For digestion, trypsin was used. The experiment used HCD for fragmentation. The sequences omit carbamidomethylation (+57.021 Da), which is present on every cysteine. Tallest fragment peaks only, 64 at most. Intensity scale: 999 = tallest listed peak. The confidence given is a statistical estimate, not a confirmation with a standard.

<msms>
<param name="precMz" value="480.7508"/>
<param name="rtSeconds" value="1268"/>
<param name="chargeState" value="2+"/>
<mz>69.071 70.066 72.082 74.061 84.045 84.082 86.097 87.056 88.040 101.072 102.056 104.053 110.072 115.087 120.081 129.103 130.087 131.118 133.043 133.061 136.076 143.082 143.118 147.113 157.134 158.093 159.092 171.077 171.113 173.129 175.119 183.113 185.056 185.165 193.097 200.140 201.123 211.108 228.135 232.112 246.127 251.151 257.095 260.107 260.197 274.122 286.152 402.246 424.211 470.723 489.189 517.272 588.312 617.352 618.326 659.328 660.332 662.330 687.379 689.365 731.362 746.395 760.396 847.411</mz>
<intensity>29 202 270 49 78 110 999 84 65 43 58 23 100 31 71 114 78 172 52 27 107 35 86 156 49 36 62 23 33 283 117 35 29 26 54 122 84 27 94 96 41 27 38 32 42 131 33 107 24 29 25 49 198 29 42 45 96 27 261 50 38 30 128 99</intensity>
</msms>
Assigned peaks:
ion	m/z
y1 +R	175.119
y3 +VQ	402.246
y4 +D	517.272
y5 +A	588.312
y6 +V	687.379
y7 +C	847.411
y7++	424.211
b2 +IC	274.122
y1-NH3	158.093
y2-NH3	286.152
a2	246.127
int. VA-CO	143.118
int. VA	171.113
int. VQ-CO	200.140
int. VQ	228.135
int. CV-CO	232.112
int. CV	260.107
imm V	72.082
imm Q-NH3	84.045
imm L/I	86.097
imm D	88.040
imm Q	101.072
imm C(cam)	133.043
Plausible peptides: {"ICVADVQR": "very high"}
Modified residues: only the fixed ones
Molecular formula: C39H69N13O13S
Intensity explained: 53%
Backbone bonds with an ion: 6 of 7
Precursor neutral mass: 959.487 Da
Order taken from the database: V6-Q7